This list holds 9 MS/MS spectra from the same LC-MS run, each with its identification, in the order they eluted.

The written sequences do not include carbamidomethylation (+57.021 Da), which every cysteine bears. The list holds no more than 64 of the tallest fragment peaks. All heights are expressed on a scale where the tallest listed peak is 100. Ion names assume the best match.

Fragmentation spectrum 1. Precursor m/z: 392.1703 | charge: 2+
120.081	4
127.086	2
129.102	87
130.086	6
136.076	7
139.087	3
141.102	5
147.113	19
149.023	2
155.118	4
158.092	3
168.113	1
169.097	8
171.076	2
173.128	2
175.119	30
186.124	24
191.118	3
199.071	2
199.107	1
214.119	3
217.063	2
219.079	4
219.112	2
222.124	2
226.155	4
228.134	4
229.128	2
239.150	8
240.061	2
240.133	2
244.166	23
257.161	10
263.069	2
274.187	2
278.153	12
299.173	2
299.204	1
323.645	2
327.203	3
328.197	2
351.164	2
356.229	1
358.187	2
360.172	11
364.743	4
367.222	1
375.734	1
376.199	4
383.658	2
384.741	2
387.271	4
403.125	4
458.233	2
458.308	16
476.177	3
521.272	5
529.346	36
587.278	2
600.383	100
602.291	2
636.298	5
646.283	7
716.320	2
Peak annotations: 147.113: y1 +K; 244.166: y2 +P; 521.272: y5 +GGY; 636.298: y6 +D; 263.069: b2 +M[Oxidation]D; 129.102: y1-H2O; 130.086: y1-NH3; 226.155: y2-H2O; 199.071: b2-CH4SO; 476.177: b5-CH4SO; 360.172: p-CH4SO++; 383.658: p-NH3++; 136.076: imm. Y
First choice: M[Oxidation]DGGYPK
Conf.: 90%
Calculated monoisotopic mass: 782.3269 Da; Bonds covered: 4 of 6; Protein's organism: Dicentrarchus labrax

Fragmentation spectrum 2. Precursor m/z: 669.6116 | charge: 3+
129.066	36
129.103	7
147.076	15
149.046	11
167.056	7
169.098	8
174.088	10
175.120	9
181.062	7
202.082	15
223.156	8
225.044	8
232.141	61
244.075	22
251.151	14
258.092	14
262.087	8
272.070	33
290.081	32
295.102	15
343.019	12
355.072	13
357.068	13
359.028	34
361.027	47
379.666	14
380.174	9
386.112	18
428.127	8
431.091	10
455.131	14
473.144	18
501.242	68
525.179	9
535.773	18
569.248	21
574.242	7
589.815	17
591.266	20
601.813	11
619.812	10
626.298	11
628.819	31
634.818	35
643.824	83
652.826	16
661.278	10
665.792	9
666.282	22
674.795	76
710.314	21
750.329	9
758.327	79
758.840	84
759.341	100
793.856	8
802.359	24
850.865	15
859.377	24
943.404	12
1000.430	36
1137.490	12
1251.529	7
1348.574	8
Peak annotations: 175.120: y1 +R; 232.141: y2 +G; 174.088: y3++ +D; 501.242: y5 +PG; 661.278: y6 +C; 758.327: y7 +P; 379.666: y7++; 943.404: y9 +GQ; 1000.430: y10 +G; 1137.490: y11 +H; 569.248: y11++; 1251.529: y12 +N; 1348.574: y13 +P; 674.795: y13++; 710.314: y14++ +A; 758.840: y15++ +P; 802.359: y16++ +S; 859.377: y17++ +N; 290.081: b2 +EC; 665.792: y13-H2O++; 666.282: y13-NH3++; 750.329: y15-NH3++; 850.865: y17-NH3++; 272.070: b2-H2O; 386.112: b3-H2O; 473.144: b4-H2O; 262.087: a2; 169.098: internal-PA; 202.082: internal-NS; 258.092: internal-PC; 591.266: internal-PNHGGQ; 759.341: y15++ isotope
First choice: ECNSPAPNHGGQPCPGDGR
Conf.: 99%
Calculated monoisotopic mass: 2005.8119 Da; Bonds covered: 15 of 18

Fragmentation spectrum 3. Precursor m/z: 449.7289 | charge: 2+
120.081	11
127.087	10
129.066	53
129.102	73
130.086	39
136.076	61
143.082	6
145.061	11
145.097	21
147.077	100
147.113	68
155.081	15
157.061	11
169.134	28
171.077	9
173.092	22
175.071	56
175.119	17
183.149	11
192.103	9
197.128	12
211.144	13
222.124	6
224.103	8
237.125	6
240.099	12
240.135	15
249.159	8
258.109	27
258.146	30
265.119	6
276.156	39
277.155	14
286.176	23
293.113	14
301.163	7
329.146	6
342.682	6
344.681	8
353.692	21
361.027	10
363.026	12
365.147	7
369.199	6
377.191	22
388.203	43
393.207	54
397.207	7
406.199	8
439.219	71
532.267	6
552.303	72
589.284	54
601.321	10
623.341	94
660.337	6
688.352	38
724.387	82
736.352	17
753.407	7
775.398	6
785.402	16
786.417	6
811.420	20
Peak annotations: 147.113: y1 +K; 276.156: y2 +E; 439.219: y3 +Y; 552.303: y4 +L; 623.341: y5 +A; 724.387: y6 +T; 811.420: y7 +S; 175.071: b2 +SS; 129.102: y1-H2O; 130.086: y1-NH3; 258.146: y2-H2O; 353.692: y6-H2O++; 397.207: y7-H2O++; 157.061: b2-H2O; 258.109: b3-H2O; 329.146: b4-H2O; 147.077: a2; 145.097: internal-TA-CO; 155.081: internal-TA-H2O; 173.092: internal-TA; 249.159: internal-LY-CO; 265.119: internal-YE-CO; 277.155: internal-LY; 286.176: internal-TAL; 293.113: internal-YE; 406.199: internal-LYE; 136.076: imm. Y
First choice: SSTALYEK
Conf.: 99%
Calculated monoisotopic mass: 897.4444 Da; Bonds covered: 7 of 7; Protein's organism: Dicentrarchus labrax
Probably mixed in: LPVGYHGR (2+), giving 175.119: y1; 211.144: b2; 369.199: y3; 589.284: y5; 688.352: y6; 785.402: y7

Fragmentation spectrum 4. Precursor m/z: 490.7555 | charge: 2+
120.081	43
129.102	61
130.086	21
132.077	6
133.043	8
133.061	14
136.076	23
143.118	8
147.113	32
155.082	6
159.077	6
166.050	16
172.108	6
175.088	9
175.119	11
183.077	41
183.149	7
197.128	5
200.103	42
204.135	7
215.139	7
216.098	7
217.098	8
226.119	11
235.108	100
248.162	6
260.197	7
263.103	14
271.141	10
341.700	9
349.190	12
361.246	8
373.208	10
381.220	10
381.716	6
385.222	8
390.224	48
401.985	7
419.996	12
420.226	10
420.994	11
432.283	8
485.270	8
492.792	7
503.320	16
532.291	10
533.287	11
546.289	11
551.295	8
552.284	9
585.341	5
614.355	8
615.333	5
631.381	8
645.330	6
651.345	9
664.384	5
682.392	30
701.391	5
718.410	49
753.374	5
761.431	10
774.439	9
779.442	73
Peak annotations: 147.113: y1 +K; 260.197: y2 +L; 361.246: y3 +T; 432.283: y4 +A; 503.320: y5 +A; 631.381: y6 +Q; 718.410: y7 +S; 263.103: b2 +DF; 129.102: y1-H2O; 130.086: y1-NH3; 614.355: y6-NH3; 235.108: a2; 271.141: internal-QAA; 120.081: imm. F
First choice: DFSQAATLK
Conf.: 99%
Calculated monoisotopic mass: 979.4975 Da; Bonds covered: 7 of 8

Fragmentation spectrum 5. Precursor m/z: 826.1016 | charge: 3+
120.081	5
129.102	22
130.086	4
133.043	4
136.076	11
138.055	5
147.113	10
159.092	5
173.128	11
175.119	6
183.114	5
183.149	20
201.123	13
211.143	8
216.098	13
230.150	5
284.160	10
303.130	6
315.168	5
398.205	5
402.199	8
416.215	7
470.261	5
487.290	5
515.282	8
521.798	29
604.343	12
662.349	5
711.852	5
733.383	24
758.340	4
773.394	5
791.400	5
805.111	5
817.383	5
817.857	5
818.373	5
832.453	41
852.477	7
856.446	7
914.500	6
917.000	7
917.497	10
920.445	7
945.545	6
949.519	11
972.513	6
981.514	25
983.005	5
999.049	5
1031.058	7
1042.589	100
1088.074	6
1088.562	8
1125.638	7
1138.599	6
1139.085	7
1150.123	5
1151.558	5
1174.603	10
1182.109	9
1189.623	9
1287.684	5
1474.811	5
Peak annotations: 147.113: y1 +K; 604.343: y5; 733.383: y6 +E; 832.453: y7 +V; 945.545: y8 +I; 1042.589: y9 +P; 521.798: y9++; 1189.623: y10 +M[Oxidation]; 1474.811: y13 +TAL; 852.477: y15++ +TK; 917.000: y16++ +E; 981.514: y17++ +E; 1031.058: y18++ +V; 1088.074: y19++ +N; 1138.599: y20++ +T; 1182.109: y21++ +S; 201.123: b2 +IS; 416.215: b4 +TN; 515.282: b5 +V; 1174.603: b11; 1287.684: b12 +L; 129.102: y1-H2O; 130.086: y1-NH3; 949.519: y17-CH4SO++; 972.513: y17-H2O++; 999.049: y18-CH4SO++; 183.114: b2-H2O; 284.160: b3-H2O; 398.205: b4-H2O; 173.128: a2; 487.290: a5; 183.149: internal-PI-CO; 211.143: internal-PI; 216.098: internal-TN; 230.150: internal-TK; 303.130: internal-STN; 315.168: internal-TNV; 402.199: internal-STNV; 917.497: y16++ isotope
First choice: ISTNVEETKTALM[Oxidation]PIVESVRDK
Conf.: 99%
Calculated monoisotopic mass: 2475.2891 Da; Bonds covered: 16 of 21; Protein's organism: Dicentrarchus labrax

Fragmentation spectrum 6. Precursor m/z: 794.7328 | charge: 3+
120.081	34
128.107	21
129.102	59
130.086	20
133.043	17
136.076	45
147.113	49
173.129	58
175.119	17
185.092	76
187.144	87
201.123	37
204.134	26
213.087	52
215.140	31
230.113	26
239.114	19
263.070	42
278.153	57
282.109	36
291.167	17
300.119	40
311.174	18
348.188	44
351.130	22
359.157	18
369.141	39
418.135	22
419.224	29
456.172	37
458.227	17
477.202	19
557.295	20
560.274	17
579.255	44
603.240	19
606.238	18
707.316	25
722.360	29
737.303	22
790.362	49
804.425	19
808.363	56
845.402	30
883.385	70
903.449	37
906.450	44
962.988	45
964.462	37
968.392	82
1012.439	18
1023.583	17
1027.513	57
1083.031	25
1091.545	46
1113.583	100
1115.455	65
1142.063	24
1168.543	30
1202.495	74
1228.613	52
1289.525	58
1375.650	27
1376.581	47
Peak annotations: 147.113: y1 +K; 278.153: y2 +M; 883.385: y7; 1012.439: y8 +E; 906.450: y15++; 962.988: y16++ +L; 1027.513: y17++ +E; 1091.545: y18++ +Q; 1142.063: y19++ +T; 201.123: b2 +VT; 458.227: b4 +QE; 129.102: y1-H2O; 130.086: y1-NH3; 606.238: y5-NH3; 1083.031: y18-NH3++; 311.174: b3-H2O; 173.129: a2; 359.157: internal-TQE; 136.076: imm. Y
First choice: VTQELSTVRDKLEPYTEDMK
Conf.: 90%
Calculated monoisotopic mass: 2381.1784 Da; Bonds covered: 9 of 19; Protein's organism: Dicentrarchus labrax

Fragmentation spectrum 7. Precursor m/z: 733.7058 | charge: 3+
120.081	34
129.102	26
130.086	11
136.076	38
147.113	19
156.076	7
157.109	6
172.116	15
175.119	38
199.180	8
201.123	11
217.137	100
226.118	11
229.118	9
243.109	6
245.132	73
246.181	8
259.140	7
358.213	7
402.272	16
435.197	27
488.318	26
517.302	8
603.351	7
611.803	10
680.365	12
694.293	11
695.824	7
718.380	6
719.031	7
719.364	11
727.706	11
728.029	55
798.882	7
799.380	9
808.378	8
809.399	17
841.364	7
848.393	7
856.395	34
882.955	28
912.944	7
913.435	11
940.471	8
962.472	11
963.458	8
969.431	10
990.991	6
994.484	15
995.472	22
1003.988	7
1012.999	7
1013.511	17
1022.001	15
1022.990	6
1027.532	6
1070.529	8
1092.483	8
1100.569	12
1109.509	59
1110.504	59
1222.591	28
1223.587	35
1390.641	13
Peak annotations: 175.119: y1 +R; 488.318: y4 +IVT; 603.351: y5 +D; 718.380: y6 +D; 882.955: y15++; 940.471: y16++ +D; 1022.001: y17++ +Y; 435.197: b3 +RYD; 694.293: b5 +CV; 841.364: b6 +F; 969.431: b7 +Q; 798.882: b13++; 856.395: b14++ +D; 912.944: b15++ +I; 962.472: b16++ +V; 1012.999: b17++ +T; 157.109: y1-H2O; 259.140: y2-NH3; 358.213: y3-NH3; 1100.569: y10-NH3; 1003.988: b17-H2O++; 727.706: p-H2O+++; 728.029: p-NH3+++; 120.081: imm. F; 136.076: imm. Y; 799.380: b13++ isotope
First choice: RYDCVFQLSGVRDDIVTR
Conf.: 99%
Calculated monoisotopic mass: 2198.0902 Da; Bonds covered: 12 of 17; Protein's organism: Dicentrarchus labrax
Probably mixed in: MLIDGQEYDGVVK (2+), giving 147.113: y1; 245.132: b2; 246.181: y2; 402.272: y4; 680.365: y6; 809.399: y7; 994.484: y9; 1109.509: y10; 1222.591: y11

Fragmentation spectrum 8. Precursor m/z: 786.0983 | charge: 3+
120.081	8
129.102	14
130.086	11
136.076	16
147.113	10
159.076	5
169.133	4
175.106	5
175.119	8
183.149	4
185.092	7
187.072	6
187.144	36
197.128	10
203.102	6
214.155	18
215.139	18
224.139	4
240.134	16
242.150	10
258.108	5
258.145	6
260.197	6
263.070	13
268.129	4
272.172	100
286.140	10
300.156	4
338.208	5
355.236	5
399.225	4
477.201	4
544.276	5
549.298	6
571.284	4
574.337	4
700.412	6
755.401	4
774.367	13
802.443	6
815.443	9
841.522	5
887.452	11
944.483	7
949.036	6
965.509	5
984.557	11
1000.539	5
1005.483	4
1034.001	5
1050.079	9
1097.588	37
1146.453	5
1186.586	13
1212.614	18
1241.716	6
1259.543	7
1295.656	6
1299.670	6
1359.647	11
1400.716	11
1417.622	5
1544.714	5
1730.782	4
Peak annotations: 147.113: y1 +K; 260.197: y2 +L; 841.522: y7; 1241.716: y11; 949.036: y17++; 984.557: y18++ +A; 1050.079: y19++ +M; 159.076: b2 +AS; 258.145: b3 +V; 129.102: y1-H2O; 130.086: y1-NH3; 240.134: b3-H2O
First choice: ASVMADIDALKADITPKQVELK
Conf.: 90%
Calculated monoisotopic mass: 2355.2719 Da; Bonds covered: 8 of 21; Protein's organism: Dicentrarchus labrax

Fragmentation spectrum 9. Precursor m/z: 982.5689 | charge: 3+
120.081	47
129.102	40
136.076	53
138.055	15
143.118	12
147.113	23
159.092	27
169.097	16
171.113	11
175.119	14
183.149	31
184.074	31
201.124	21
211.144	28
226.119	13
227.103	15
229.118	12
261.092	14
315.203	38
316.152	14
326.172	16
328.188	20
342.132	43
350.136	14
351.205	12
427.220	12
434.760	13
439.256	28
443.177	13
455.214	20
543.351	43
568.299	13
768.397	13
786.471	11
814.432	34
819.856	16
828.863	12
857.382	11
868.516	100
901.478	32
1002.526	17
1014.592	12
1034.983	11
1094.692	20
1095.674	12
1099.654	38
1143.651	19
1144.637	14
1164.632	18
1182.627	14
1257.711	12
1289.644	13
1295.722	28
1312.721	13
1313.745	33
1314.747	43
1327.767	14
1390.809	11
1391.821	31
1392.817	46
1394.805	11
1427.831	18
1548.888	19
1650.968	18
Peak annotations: 147.113: y1 +K; 315.203: y3 +PA; 1099.654: y10; 1327.767: y12 +DL; 814.432: b7; 1295.722: b12; 129.102: y1-H2O; 201.124: y2-NH3; 1164.632: b11-H2O; 326.172: internal-DLP; 439.256: internal-PLID; 136.076: imm. Y
First choice: KTDELNIPALSIPLIDLPQIGLYIPAK
Conf.: 90%
Calculated monoisotopic mass: 2944.6889 Da; Bonds covered: 6 of 26; Protein's organism: Dicentrarchus labrax

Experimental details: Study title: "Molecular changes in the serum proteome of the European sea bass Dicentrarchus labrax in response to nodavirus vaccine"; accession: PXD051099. The sample derives from Dicentrarchus labrax. The proteins underwent trypsin digestion. The instrument used was Orbitrap Exploris 480.